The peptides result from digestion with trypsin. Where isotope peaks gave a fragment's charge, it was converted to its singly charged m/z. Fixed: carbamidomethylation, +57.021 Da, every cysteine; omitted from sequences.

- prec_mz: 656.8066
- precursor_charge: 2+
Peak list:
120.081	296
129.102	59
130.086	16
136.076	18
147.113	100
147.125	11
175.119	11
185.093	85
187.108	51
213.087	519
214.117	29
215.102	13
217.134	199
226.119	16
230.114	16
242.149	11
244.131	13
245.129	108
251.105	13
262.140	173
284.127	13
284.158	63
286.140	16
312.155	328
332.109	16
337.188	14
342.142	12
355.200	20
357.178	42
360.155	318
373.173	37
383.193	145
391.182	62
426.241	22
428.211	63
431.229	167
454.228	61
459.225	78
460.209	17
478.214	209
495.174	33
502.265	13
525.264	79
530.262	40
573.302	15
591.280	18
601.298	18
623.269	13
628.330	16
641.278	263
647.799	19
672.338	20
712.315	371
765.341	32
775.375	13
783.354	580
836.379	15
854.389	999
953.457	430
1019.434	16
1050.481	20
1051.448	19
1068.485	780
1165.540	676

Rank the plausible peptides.
FPDVAAAYSEDK, near certain

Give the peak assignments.
y_1	147.11
y_2	262.14
y_3	391.18
y_4	478.21
y_5	641.28
y_6	712.32
y_7	783.35
y_8	854.39
y_9	953.46
y_10	1068.49
y_11	1165.54
b_2	245.13
b_3	360.16
b_4	459.23
b_5	530.26
b_6	601.30
b_7	672.34
y_1-H2O	129.10
y_1-NH3	130.09
y_2-H2O	244.13
y_3-H2O	373.17
y_5-H2O	623.27
y_7-H2O	765.34
y_8-H2O	836.38
y_10-H2O	1050.48
b_3-H2O	342.14
a_2	217.13
a_4	431.23
a_5	502.27
a_6	573.30
p-H2O 2+	647.80
int. PD-CO	185.09
int. DV-CO	187.11
int. PD	213.09
int. AAA	214.12
int. DV	215.10
int. VAA	242.15
int. DVA	286.14
int. PDV	312.16
int. SED	332.11
int. DVAA	357.18
int. PDVA	383.19
int. PDVAA	454.23
int. YSED	495.17
int. PDVAAA	525.26
F immonium	120.08
Y immonium	136.08

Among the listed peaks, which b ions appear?
b2, b3, b4, b5, b6 and b7.

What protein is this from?
Peptidyl-prolyl cis-trans isomerase (LOC126911258, A0A2H1VTN1, Spodoptera frugiperda), residues 67 to 78; the same sequence is also encoded elsewhere (other genes: 1).